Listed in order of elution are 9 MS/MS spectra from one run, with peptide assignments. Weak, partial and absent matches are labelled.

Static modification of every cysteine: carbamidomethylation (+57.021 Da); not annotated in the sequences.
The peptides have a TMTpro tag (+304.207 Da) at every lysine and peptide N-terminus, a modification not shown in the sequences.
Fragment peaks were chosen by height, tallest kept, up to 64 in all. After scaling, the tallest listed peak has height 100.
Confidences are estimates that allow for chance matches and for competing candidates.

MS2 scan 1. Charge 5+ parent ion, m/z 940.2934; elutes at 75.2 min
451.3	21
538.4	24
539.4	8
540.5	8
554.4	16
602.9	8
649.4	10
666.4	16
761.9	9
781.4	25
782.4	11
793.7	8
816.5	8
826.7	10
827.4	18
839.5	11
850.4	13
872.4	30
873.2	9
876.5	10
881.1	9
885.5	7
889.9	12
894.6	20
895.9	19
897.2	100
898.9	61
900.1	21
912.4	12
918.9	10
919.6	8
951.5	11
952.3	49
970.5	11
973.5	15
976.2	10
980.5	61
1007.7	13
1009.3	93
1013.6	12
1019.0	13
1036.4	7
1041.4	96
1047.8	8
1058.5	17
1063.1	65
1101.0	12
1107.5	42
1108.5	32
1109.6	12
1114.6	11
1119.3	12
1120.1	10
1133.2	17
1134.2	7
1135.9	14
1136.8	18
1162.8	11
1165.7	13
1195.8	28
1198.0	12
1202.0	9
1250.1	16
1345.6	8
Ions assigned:
mz,ion
451.3,y1
538.4,y2
1119.3,y16 2+
827.4,y20 3+
781.4,b11 2+
1165.7,b19 2+
649.4,y3-H2O
539.4,y2 M+1
Match: FM[Oxidation]RLPLISVALVQGWALGGGAEFTTACDFRLMTPESK via the M+3 peak
Probability: 25%
Could also be: SFLENPLTAATKAMMSINGDEDSAAALGLLYDYYK via the M+1 peak (10%)

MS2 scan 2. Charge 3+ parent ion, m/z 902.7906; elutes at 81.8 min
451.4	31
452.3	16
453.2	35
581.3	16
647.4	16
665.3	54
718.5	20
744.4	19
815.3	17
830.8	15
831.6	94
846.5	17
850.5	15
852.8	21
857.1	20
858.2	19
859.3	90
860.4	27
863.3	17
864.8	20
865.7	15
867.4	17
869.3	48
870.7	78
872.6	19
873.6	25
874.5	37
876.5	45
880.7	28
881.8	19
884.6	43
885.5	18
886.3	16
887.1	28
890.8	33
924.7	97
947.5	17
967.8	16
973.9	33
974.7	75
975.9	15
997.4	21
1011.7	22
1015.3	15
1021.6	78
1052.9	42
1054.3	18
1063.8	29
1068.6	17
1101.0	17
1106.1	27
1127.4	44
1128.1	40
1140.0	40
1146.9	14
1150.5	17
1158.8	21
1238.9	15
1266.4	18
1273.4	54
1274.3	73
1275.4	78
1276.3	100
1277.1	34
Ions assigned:
mz,ion
453.2,y3
665.3,y5
852.8,y11 2+
924.7,y13 2+
1063.8,y15 2+
581.3,b2
744.4,b3
859.3,b4
1021.6,b12 2+
647.4,y5-H2O
860.4,b4 M+1
Match: FEYN[Deamidated]GSCGYLLKPDFMR
Probability: 95%
Could also be: none close
Theoretical neutral mass: 2705.3479 Da

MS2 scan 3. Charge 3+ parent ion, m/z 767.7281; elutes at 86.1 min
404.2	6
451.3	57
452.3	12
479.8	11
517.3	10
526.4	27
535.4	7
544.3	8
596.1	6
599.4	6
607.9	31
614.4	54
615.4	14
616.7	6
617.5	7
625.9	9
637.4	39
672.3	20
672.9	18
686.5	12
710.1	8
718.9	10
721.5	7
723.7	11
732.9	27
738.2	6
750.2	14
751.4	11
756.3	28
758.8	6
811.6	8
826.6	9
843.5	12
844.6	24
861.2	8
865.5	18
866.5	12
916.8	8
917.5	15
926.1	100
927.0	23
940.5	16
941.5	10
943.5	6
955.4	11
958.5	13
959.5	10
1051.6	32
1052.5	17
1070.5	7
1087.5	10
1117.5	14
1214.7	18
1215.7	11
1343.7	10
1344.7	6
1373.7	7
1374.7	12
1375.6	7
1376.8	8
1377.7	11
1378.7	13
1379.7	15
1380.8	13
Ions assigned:
mz,ion
451.3,y1
614.4,y2
843.5,y4
958.5,y5
479.8,y5 2+
1087.5,y6
544.3,y6 2+
625.9,y7 2+
718.9,y8 2+
404.2,b1
517.3,b2
865.5,b5
1051.6,b6
526.4,b6 2+
1214.7,b7
607.9,b7 2+
1343.7,b8
672.3,b8 2+
844.6,b11 2+
926.1,b12 2+
1070.5,y6-NH3
535.4,y6-H2O 2+
940.5,y5-H2O or y12-H2O 2+
452.3,y1 M+1
615.4,y2 M+1
866.5,b5 M+1
959.5,y5 M+1
1052.5,b6 M+1
1215.7,b7 M+1
1344.7,b8 M+1
Match: VLSFNWYEDNN[Deamidated]YK
Probability: 70%
Could also be: VLSFNWYEDN[Deamidated]NYK (25%)

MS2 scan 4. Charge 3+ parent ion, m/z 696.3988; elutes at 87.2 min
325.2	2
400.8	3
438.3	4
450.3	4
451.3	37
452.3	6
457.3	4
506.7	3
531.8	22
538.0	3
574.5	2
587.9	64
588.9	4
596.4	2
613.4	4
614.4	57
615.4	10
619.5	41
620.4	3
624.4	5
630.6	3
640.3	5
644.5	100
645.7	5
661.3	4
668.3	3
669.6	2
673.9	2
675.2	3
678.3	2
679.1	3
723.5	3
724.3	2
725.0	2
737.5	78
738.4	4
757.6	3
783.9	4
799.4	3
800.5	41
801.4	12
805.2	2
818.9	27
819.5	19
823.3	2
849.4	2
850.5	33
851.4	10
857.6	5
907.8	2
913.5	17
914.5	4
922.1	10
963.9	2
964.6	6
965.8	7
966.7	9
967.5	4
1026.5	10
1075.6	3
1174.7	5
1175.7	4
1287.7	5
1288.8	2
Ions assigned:
mz,ion
451.3,y1
614.4,y2
800.5,y3
400.8,y3 2+
913.5,y4
457.3,y4 2+
619.5,y7 2+
640.3,b3
850.5,b5
1075.6,b7
1174.7,b8
587.9,b8 2+
1287.7,b9
644.5,b9 2+
818.9,b11 2+
596.4,y2-H2O
737.5,b10 2+ or b4
452.3,y1 M+1
615.4,y2 M+1
801.4,y3 M+1
851.4,b5 M+1
914.5,y4 M+1
1175.7,b8 M+1
1288.8,b9 M+1
Match: N[Deamidated]GYPIPQVIWYK
Probability: 95%
Could also be: none close
Theoretical neutral mass: 2086.1748 Da

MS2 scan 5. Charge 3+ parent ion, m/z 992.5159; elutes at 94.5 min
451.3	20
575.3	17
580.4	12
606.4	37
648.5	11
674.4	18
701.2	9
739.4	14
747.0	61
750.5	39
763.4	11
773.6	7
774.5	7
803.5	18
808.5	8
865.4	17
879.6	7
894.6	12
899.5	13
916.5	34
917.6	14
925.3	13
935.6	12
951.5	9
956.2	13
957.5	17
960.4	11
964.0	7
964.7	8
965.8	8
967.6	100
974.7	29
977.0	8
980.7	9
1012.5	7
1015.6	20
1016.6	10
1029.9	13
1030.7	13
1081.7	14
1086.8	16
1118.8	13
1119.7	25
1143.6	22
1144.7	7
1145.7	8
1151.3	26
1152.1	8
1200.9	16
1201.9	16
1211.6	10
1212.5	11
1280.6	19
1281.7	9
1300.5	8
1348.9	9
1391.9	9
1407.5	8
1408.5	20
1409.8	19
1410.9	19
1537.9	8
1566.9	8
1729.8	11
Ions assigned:
mz,ion
575.3,y6
674.4,y7
803.5,y8
916.5,y9
1015.6,y10
1143.6,y11
1280.6,y12
1537.9,y14
1118.8,y20 2+
739.4,b4
899.5,b5
1012.5,b6
1566.9,b11
980.7,b14 2+
1086.8,b16 2+
1151.3,b17 2+
1200.9,b18 2+
1391.9,b23-H2O 2+
1409.8,a10
1211.6,b8 or y22 2+
917.6,y9 M+1
1016.6,y10 M+1
1144.7,y11 M+1
1281.7,y12 M+1
Match: TFADCIQALLEQHQVLEVGGNTAR via the M+1 peak
Probability: 98%
Could also be: none close
Theoretical neutral mass: 2973.5303 Da

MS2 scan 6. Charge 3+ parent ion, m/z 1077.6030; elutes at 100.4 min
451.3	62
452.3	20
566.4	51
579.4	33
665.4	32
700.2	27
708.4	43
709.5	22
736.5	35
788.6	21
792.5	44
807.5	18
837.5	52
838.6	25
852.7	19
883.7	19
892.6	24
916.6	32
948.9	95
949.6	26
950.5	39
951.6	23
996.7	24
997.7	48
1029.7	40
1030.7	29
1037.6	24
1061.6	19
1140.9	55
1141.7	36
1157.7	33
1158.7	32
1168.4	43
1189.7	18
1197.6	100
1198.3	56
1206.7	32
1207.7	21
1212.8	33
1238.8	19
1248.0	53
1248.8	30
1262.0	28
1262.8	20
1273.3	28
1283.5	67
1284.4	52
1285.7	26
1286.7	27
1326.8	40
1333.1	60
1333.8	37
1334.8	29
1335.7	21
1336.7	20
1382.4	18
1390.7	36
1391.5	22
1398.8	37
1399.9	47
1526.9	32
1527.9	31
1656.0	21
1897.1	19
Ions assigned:
mz,ion
451.3,y1
579.4,y2
708.4,y3
837.5,y4
950.5,y5
1206.7,y7
1334.8,y8
852.7,y11 2+
1037.6,y14 2+
1286.7,y18 2+
916.6,b5
1029.7,b6
1157.7,b7
1285.7,b8
1398.8,b9
700.2,b9 2+
1656.0,b11
892.6,b12 2+
1897.1,b13
948.9,b13 2+
1197.6,b17 2+
1262.0,b18 2+
1326.8,b19 2+
1390.7,b20 2+
1061.6,y6-NH3
1189.7,y7-NH3
883.7,b12-H2O 2+
788.6,y10 2+ or b4
452.3,y1 M+1
709.5,y3 M+1
838.6,y4 M+1
951.6,y5 M+1
1030.7,b6 M+1
1207.7,y7 M+1
1335.7,y8 M+1
Match: LQLEQIQQLQ[Deamidated]QQLQQQLEEQK
Probability: 35%
Could also be: LQLEQIQQLQQ[Deamidated]QLQQQLEEQK (25%); LQLEQIQQ[Deamidated]LQQQLQQQLEEQK (10%); LQLEQIQQLQQQ[Deamidated]LQQQLEEQK (10%)

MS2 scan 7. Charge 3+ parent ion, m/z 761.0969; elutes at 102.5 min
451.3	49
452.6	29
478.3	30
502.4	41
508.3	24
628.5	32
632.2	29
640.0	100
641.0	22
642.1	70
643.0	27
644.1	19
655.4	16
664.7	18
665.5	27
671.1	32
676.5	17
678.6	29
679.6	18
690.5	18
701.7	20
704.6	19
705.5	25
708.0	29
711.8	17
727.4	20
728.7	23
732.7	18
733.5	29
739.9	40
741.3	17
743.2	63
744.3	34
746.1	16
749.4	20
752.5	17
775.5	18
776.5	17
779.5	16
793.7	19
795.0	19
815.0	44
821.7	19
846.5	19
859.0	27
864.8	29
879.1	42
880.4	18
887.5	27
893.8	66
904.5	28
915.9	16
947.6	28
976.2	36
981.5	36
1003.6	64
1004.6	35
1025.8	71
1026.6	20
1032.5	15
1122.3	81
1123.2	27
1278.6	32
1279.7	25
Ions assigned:
mz,ion
478.3,y4
779.5,y7
880.4,y8
981.5,y9
1278.6,y12
640.0,y12 2+
628.5,b3
775.5,b4
904.5,b5
1003.6,b6
701.7,b10 2+
976.2,b15 2+
1025.8,b16 2+
642.1,b9-H2O 2+
743.2,b11-H2O 2+
893.8,b14-H2O 2+
1004.6,b6 M+1
1279.7,y12 M+1
Match: PLLFEVPSITTDSVFVGR
Probability: 99%
Could also be: none close
Theoretical neutral mass: 2280.2690 Da

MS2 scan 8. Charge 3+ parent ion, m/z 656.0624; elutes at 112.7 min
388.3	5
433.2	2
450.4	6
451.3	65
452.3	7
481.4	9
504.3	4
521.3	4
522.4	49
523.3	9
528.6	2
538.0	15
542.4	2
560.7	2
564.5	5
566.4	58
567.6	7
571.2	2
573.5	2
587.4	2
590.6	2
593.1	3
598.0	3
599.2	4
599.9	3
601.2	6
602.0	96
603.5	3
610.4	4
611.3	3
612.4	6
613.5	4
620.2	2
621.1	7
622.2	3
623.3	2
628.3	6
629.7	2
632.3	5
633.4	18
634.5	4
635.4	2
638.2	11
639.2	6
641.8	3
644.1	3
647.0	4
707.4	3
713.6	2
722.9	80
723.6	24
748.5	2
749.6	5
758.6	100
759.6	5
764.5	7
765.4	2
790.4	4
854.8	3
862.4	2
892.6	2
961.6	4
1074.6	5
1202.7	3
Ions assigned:
mz,ion
451.3,y1
522.4,y2
764.5,y4
892.6,y6
632.3,b3
862.4,b5
961.6,b6
481.4,b6 2+
1074.6,b7
538.0,b7 2+
566.4,b8 2+
1202.7,b9
602.0,b9 2+
722.9,b11 2+
758.6,b12 2+
633.4,y3-H2O
452.3,y1 M+1
523.3,y2 M+1
765.4,y4 M+1
Match: N[Deamidated]LVTEVLGALEAK
Probability: 95%
Could also be: none close
Theoretical neutral mass: 1965.1643 Da

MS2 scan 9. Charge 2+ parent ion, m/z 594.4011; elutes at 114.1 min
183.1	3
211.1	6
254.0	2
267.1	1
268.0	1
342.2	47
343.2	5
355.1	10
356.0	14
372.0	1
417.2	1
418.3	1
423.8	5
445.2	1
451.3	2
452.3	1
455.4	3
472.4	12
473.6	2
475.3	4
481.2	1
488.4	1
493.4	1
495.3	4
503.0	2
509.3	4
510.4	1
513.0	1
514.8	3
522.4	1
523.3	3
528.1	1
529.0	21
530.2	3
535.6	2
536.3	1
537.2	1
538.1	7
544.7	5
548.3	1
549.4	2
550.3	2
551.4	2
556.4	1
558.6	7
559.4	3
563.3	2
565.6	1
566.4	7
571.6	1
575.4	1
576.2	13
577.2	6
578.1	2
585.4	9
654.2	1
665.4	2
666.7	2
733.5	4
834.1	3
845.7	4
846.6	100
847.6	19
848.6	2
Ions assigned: nothing assigned
Match: unassigned

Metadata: The origin of the sample is Homo sapiens. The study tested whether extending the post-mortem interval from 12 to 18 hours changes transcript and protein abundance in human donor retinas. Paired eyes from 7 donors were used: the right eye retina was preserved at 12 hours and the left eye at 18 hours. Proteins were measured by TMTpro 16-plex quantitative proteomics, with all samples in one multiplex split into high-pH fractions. Sample conditions: material: retina (macular punch inferior to fovea); mixed in multiplex: post-mortem interval 12 h and 18 h, 7 donors; fraction: high pH fraction 32% acetonitrile. Protease: trypsin. The instrument was Orbitrap Eclipse, and the fragmentation method was CID. MS2 resolution: low (0.5 m/z tolerance).